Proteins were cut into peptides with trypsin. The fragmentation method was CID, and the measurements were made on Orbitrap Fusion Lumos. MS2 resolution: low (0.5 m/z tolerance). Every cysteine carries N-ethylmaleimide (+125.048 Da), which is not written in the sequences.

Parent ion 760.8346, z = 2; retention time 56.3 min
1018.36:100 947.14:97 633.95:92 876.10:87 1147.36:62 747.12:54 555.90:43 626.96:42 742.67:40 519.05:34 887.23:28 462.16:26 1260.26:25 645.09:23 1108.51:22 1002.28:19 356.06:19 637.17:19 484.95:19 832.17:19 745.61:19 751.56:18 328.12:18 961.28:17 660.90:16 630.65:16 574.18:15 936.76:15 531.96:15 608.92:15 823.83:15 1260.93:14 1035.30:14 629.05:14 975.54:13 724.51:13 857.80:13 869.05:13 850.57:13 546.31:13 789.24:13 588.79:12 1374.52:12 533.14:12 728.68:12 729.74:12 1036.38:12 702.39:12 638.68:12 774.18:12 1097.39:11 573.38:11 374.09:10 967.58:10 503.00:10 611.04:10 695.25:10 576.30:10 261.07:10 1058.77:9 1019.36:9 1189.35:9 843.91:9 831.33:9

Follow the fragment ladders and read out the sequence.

The precursor appears at m/z 760.8346 with charge 2+; its neutral mass is 1519.655 Da.

y ions read from the C-terminal end; the starting point is water plus a proton (19.018):
y? 462.16: +443.14 = an unassigned stretch
y? 519.05: +56.89 = G
y? 633.95: +114.90 = D
y? 747.12: +113.17 = L/I
y? 876.10: +128.98 = E
y? 947.14: +71.04 = A
y? 1018.36: +71.22 = A
y? 1147.36: +129.00 = E
y? 1260.26: +112.90 = L/I
Step from the last y ion to MH+: 260.40 = possibly E + M, or F + L/I, or L/I + M(+15.99), or P + Y

From a start of one proton (1.007), the b ions read from the N-terminal end:
b2 261.07: +260.06 = possibly E + M, or F + L/I, or L/I + M(+15.99), or P + Y
b3 374.09: +113.02 = L/I
b4 503.00: +128.91 = E
b6 645.09: +142.09 = perhaps A + A
b7 774.18: +129.09 = E
b8 887.23: +113.05 = L/I
b9 1002.28: +115.05 = D
b? 1374.52: +372.24 = perhaps W + W
(MH+ - H2O) less the final b ion: 128.13 = K/Q

Given the precursor mass, the b ion at 1374.52 and the y ion at 462.16 break bonds that are 315.01 apart: possibly C(+125.05) + S, or E + W

What the steps support is [260.06]LEAAELDG[315.01](K/Q); they leave the rest open. Any L could be I.

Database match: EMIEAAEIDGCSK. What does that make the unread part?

260.06 Da is EM, whose residues add up to 260.083.
315.01 Da is C(+125.05)S, whose residues add up to 315.089.
Whole peptide: calculated 1519.653 Da, measured 1519.655.

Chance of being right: 0.99
Fragment assignments:
1018.36  y9+
947.14  y8+
633.95  y5+
876.10  y7+
1147.36  y10+
747.12  y6+
555.90  b5-H2O+
626.96  b6-H2O+
519.05  y4+
887.23  b8+
462.16  y3+
1260.26  y11+
645.09  b6+
1002.28  b9+
356.06  b3-H2O+
484.95  b4-H2O+
751.56  p-H2O++
630.65  y11++
574.18  b5+ or y10++
1374.52  b12+
774.18  b7+
374.09  b3+
503.00  b4+
261.07  b2+
1019.36  y9+ isotope